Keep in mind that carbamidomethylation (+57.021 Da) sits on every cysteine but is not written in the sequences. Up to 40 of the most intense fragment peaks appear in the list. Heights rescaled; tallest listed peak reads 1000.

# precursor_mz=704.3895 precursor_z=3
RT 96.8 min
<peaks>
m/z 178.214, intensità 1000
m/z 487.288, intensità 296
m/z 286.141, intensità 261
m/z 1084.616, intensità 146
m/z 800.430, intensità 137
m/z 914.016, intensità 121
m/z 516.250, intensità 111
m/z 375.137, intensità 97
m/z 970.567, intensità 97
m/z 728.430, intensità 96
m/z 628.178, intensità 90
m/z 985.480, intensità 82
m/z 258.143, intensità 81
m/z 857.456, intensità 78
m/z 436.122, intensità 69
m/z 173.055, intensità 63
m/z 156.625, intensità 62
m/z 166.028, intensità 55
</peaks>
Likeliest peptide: DGIILCELINK(+114.04)LQPGSVK [probable, 90%]
Elemental formula: C92H159N25O29S
Bond coverage: 7 of 17
Organism: Homo sapiens
Order taken from the database: D1-G2, C6-I9, L12-Q13, P14-K18
Matched peaks: 487.29: y5; 286.14: b3; 1084.62: y9; 800.43: y13²⁺; 516.25: internal-ILCE; 970.57: y8; 728.43: y7; 258.14: a3; 173.06: b2

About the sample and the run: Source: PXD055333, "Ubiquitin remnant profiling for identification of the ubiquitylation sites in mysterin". Source species: Homo sapiens. The sample: strain: HEK293T; material: cells; genotype: mysterin wild type overexpression; extract: K-ε-GG ubiquitin remnant peptide enrichment. Proteolytic enzyme: trypsin. The spectra come from Orbitrap Fusion Lumos, and fragmentation was by HCD.